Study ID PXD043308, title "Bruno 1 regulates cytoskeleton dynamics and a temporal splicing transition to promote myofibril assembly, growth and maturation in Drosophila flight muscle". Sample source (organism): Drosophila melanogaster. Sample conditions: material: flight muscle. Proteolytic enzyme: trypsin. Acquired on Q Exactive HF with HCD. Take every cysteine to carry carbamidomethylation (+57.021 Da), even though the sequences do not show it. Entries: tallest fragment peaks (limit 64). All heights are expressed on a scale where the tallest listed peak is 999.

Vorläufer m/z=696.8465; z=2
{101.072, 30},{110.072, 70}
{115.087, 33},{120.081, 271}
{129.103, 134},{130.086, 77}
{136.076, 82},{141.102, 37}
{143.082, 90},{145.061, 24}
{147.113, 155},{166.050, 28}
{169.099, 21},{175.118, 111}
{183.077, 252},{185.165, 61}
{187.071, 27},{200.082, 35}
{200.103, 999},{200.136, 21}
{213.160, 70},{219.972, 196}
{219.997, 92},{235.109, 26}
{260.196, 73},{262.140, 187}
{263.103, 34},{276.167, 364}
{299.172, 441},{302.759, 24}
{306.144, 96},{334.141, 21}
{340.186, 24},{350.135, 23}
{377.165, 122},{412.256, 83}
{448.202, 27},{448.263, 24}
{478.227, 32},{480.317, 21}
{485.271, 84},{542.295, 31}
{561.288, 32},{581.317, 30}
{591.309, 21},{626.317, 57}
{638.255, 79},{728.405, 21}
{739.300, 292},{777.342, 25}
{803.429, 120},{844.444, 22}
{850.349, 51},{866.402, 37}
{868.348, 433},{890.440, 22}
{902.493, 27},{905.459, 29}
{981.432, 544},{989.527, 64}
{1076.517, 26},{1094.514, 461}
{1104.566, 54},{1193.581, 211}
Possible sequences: {"AQVLLETCSDTR": "99%"}
Modifications: only the fixed ones | Formula: C56H97N17O22S | Calculated mass: 1391.6715 Da | Intensity explained: 61% | Bond coverage: 9 of 11 | From protein: Muscle-specific protein 300 kDa (Msp300, M9MRD1) | Location: 5748-5759 | Residues the ladder does not order: A1-Q2, S9-D10
Peak annotations:
| m/z | ion |
|---|---|
| 200.103 | b2 |
| 981.432 | y8 |
| 1094.514 | y9 |
| 299.172 | b3 |
| 868.348 | y7 |
| 276.167 | y2 |
| 739.300 | y6 |
| 183.077 | b2-NH3 |
| 1193.581 | y10 |
| 175.118 | y1 |
| 412.256 | b4 |
| 638.255 | y5 |
| 213.160 | VL internal |
| 185.165 | VL-CO internal |
| 478.227 | y4 |
| 101.072 | Q immonium |